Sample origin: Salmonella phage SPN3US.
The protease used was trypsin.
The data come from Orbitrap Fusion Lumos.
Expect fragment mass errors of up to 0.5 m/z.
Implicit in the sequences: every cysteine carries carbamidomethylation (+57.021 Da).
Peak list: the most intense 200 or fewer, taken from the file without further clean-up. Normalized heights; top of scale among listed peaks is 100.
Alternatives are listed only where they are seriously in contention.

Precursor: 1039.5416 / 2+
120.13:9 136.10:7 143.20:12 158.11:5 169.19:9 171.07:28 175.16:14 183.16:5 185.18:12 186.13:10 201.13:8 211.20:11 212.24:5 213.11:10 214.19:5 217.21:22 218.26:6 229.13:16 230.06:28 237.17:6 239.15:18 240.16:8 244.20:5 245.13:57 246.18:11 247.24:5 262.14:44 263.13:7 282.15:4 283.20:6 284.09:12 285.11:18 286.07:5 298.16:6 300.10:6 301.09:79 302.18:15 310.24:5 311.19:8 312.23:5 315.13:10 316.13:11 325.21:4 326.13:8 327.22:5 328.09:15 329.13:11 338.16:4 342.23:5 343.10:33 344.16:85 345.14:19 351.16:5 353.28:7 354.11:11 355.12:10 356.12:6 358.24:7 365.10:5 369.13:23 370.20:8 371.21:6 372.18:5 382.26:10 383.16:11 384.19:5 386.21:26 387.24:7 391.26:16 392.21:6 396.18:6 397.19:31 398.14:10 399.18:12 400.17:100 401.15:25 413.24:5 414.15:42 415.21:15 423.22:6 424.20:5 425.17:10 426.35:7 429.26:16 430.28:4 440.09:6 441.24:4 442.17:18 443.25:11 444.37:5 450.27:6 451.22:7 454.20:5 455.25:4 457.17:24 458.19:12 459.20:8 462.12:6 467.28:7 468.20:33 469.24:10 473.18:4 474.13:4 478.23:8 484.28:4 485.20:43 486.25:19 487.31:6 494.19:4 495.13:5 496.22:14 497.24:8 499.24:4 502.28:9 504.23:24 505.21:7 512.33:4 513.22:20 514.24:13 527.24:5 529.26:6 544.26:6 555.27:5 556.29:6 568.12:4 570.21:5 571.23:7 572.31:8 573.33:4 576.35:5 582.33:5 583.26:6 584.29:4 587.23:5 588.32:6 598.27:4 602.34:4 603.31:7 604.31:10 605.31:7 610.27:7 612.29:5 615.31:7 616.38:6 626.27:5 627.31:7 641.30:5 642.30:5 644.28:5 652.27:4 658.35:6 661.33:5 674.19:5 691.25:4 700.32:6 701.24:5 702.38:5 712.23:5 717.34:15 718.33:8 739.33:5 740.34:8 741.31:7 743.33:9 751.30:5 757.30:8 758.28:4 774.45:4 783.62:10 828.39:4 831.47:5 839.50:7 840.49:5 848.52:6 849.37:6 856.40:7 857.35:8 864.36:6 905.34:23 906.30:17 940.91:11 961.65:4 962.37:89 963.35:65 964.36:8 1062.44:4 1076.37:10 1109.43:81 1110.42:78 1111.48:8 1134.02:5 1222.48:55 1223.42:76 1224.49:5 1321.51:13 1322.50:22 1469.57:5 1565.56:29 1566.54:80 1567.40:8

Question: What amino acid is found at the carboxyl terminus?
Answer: It is arginine (R).

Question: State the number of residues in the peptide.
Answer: 19 amino acid residues.

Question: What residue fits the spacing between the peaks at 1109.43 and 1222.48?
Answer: Subtraction gives 113.05, which matches the residue mass of leucine or isoleucine (L/I) (113.08).

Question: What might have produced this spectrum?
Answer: VANDLPFVLFGGMNVLESR
Probability correct: 0.99
Could also be: none close

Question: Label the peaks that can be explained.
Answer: immonium F (120.13); b2+ (171.07); y1+ (175.16); y2+ (262.14); b3+ (285.11); b4-NH3+ (383.16); y3+ (391.26); y3+ isotope (392.21); b4+ (400.17); b4+ isotope (401.15); a5+ (485.20); b5-H2O+ (495.13); b5-NH3+ (496.22); y4+ (504.23); y4+ isotope (505.21); b5+ (513.22); a6+ (582.33); y5+ (603.31); b6+ (610.27); y6-NH3+ (700.32); y6+ (717.34); y6+ isotope (718.33); b7-H2O+ (739.33); b7-NH3+ (740.34); b7+ (757.30); b7+ isotope (758.28); y14++ (783.62); a8+ (828.39); b8+ (856.40); y8+ (905.34); y9+ (962.37); y9+ isotope (963.35); y10+ (1109.43); y11+ (1222.48); y12+ (1321.51)

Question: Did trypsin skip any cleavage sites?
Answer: No missed cleavages.

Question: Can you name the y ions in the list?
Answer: y1, y2, y3, y4, y5, y6, y8, y9, y10, y11, y12 and y14.